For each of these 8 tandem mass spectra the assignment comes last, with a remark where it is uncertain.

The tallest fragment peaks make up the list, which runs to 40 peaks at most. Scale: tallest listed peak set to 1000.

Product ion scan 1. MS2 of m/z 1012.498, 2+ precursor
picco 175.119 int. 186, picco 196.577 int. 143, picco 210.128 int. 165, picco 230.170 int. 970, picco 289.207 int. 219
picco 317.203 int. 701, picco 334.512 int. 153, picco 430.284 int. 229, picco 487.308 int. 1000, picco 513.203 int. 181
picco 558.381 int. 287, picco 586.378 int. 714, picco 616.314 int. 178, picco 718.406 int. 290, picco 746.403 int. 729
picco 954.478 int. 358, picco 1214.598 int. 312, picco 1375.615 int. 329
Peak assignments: y1 175.119 | y5 616.314 | b1 317.203 | b2 430.284 | b3 487.308 | b4 586.378 | b5 746.403 | a1 289.207 | a4 558.381 | cleaved tag 230.170
Peptide candidates: {"(+229.16)-SLGVC(+57.02)PYP(+15.99)GMTNQQAR": 0.45, "(+229.16)-SLGVC(+57.02)PYPGM(+15.99)TNQQAR": 0.40}
The doubt is over which residue is modified.
Protein: Tyrosine-protein kinase Fer (FER, P16591) | Species: Homo sapiens | Observed mass: 2022.981 Da

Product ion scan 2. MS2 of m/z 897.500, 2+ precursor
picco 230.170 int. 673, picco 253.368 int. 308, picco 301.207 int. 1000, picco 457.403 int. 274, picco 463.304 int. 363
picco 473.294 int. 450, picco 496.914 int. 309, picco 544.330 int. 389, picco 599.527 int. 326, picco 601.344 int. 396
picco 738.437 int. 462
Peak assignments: y2 463.304 | y5 738.437 | b1 301.207 | b3 473.294 | b4 544.330 | b5 601.344 | cleaved tag 230.170
Peptide candidates: {"(+229.16)-AATAGPGPGFGFASK(+229.16)": 0.90}
Modified residues: a TMT 6/10/11-plex tag on the N-terminus and a TMT 6/10/11-plex tag on K15 | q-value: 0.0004 | Protein: Phosphatidylinositol 5-phosphate 4-kinase type-2 gamma (PIP4K2C, Q8TBX8) | Species: Homo sapiens | Observed mass: 1792.985 Da

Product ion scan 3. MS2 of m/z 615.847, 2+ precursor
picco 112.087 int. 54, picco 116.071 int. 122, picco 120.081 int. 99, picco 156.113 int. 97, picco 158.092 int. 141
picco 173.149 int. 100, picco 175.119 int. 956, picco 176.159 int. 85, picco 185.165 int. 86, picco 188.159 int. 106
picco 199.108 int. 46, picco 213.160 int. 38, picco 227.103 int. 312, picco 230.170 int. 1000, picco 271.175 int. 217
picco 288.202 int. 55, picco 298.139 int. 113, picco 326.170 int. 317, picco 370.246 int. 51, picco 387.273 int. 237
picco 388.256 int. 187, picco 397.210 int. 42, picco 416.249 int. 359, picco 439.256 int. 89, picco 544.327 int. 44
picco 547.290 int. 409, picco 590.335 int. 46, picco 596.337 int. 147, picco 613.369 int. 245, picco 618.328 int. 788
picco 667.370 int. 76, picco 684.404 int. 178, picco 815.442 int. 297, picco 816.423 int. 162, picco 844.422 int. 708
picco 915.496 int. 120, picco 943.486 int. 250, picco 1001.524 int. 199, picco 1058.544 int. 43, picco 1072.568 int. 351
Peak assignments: y1 175.119 | y2 288.202 | y3 387.273 | y5 613.369 | y6 684.404 | y7 815.442 | b1 416.249 | b2 547.290 | b3 618.328 | b5 844.422 | b6 943.486 | y1-NH3 158.092 | y2-NH3 271.175 | y3-NH3 370.246 | y5-NH3 596.337 | a1 388.256 | a3 590.335 | a5 816.423 | a6 915.496 | int(VI-CO) 185.165 | int(PE-CO) 199.108 | int(VI) 213.160 | int(PE) 227.103 | int(APE) 298.139 | int(PEV) 326.170 | int(APEV) 397.210 | int(PEVI) 439.256 | R-NH3 immonium 112.087 | cleaved tag 230.170
Peptide candidates: {"(+229.16)-WMAPEVIR": 0.80, "(+229.16)-WMAPEVLR": 0.15}
The sequence fits with Ile and with Leu.
Observed mass: 1229.679 Da

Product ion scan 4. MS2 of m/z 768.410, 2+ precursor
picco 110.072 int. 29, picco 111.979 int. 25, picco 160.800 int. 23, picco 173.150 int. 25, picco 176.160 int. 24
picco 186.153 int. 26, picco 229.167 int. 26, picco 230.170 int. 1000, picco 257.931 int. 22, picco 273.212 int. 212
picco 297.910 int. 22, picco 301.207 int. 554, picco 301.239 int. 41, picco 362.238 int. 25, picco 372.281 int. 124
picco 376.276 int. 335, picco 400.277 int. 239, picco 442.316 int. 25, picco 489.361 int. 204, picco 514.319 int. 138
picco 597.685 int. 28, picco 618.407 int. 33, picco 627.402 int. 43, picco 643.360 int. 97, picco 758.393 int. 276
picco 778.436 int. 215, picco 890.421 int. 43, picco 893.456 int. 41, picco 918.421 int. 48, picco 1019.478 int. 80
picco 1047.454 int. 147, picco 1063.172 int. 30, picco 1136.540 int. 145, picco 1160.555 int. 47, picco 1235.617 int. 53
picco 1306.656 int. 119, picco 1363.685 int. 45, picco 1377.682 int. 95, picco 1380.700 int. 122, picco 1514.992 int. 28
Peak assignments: y1 376.276 | y2 489.361 | y3 618.407 | y4 778.436 | y5 893.456 | y7 1136.540 | y8 1235.617 | b1 301.207 | b2 400.277 | b3 514.319 | b4 643.360 | b5 758.393 | b6 918.421 | b7 1047.454 | b8 1160.555 | a1 273.212 | a2 372.281 | a6 890.421 | cleaved tag 230.170
Peptide candidates: {"(+229.16)-AVNEDC(+57.02)ELK(+229.16)": 0.99}
Modified residues: a TMT 6/10/11-plex tag on the N-terminus, carbamidomethylation on C6 and a TMT 6/10/11-plex tag on K9 | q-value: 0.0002 | Observed mass: 1534.805 Da

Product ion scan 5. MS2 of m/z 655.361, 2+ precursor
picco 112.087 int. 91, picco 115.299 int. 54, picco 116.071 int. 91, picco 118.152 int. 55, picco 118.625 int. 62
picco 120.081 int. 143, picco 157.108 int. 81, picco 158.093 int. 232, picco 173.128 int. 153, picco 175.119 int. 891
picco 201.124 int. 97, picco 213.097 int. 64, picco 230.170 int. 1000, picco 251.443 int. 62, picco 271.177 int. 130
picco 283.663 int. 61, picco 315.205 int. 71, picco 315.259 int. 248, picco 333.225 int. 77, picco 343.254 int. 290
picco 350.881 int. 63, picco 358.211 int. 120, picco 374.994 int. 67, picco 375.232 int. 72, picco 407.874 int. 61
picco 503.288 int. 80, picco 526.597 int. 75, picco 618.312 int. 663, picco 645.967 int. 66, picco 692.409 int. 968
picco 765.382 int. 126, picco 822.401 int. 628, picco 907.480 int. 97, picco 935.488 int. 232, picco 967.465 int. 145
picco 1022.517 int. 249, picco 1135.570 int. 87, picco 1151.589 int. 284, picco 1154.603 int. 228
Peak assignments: y1 175.119 | y3 375.232 | y6 692.409 | y8 967.465 | b1 343.254 | b2 503.288 | b3 618.312 | b4 765.382 | b5 822.401 | b6 935.488 | b7 1022.517 | y1-H2O 157.108 | y1-NH3 158.093 | y2-NH3 271.177 | y3-NH3 358.211 | a1 315.259 | int(LS-CO) 173.128 | int(LS) 201.124 | R-NH3 immonium 112.087 | F immonium 120.081 | cleaved tag 230.170
Peptide candidates: {"(+229.16)-LC(+57.02)DFGLSLR": 0.99}
Modified residues: a TMT 6/10/11-plex tag on the N-terminus and carbamidomethylation on C2 | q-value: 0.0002 | Protein: TGF-beta receptor type-2 (TGFBR2, P37173) | Species: Homo sapiens | Observed mass: 1308.707 Da

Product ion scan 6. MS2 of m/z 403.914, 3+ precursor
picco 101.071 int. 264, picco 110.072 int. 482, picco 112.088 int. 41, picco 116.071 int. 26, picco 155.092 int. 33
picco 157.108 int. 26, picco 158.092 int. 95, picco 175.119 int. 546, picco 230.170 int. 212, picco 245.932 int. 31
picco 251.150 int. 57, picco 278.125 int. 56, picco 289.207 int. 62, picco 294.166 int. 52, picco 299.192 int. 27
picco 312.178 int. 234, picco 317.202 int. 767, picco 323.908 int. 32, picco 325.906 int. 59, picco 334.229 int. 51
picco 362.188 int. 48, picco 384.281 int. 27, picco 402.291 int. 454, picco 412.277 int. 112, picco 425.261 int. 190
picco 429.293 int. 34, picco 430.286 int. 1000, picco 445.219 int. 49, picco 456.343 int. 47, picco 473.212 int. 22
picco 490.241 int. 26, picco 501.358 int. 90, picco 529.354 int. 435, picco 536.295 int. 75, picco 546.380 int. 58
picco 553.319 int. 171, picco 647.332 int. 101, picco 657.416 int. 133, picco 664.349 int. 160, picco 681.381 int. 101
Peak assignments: y1 175.119 | y2 312.178 | y3 425.261 | y4 553.319 | y5 681.381 | b1 317.202 | b2 430.286 | b3 529.354 | b4 657.416 | y1-H2O 157.108 | y1-NH3 158.092 | y2-H2O 294.166 | y4-NH3 536.295 | y5-NH3 664.349 | b2-H2O 412.277 | a1 289.207 | a2 402.291 | a3 501.358 | int(LH) 251.150 | Q immonium 101.071 | H immonium 110.072 | R-NH3 immonium 112.088 | cleaved tag 230.170
Peptide candidates: {"(+229.16)-SIVQQLHR": 0.99}
Modified residues: a TMT 6/10/11-plex tag on the N-terminus | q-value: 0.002 | Protein: Ribosomal protein S6 kinase alpha-3 (RPS6KA3, P51812) | Species: Homo sapiens | Observed mass: 1208.720 Da

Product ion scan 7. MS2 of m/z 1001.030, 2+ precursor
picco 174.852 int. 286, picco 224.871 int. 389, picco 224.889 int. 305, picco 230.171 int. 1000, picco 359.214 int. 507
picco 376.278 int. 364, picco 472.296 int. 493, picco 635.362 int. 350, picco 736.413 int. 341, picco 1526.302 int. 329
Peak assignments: y1 376.278 | b1 359.214 | b2 472.296 | b3 635.362 | b4 736.413 | cleaved tag 230.171
Peptide candidates: {"(+229.16)-ELYTWVNM(+15.99)QGGTK(+229.16)": 0.85}
Modified residues: a TMT 6/10/11-plex tag on the N-terminus, oxidation on M8 and a TMT 6/10/11-plex tag on K13 | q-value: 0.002 | Protein: Serine/threonine-protein kinase Nek9 (NEK9, Q8TD19) | Species: Homo sapiens | Observed mass: 2000.045 Da

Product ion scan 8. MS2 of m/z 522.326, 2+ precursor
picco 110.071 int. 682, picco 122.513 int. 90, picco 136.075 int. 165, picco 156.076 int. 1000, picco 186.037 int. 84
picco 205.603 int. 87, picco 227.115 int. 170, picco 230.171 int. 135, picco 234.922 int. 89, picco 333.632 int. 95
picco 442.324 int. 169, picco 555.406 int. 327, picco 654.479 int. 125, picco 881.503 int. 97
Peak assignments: y1 156.076 | y2 227.115 | b2 442.324 | b3 555.406 | b4 654.479 | H immonium 110.071 | Y immonium 136.075 | cleaved tag 230.171
Peptide candidates: {"(+229.16)-VLIVYAH": 0.99}
Modified residues: a TMT 6/10/11-plex tag on the N-terminus | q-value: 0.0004 | Protein: Ribosyldihydronicotinamide dehydrogenase [quinone] (NQO2, P16083) | Species: Homo sapiens | Observed mass: 1042.637 Da

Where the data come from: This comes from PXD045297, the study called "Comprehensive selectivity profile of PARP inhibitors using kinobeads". The material is from Homo sapiens. Lysate mix (HEK293, K-562, placenta, HepG2) incubated with kinobeads and inhibitor dose series (30 uM start, 5-fold dilution); TMT labelled, no offline fractionation, Orbitrap LC-MS/MS. The protein sample was treated with trypsin for digestion.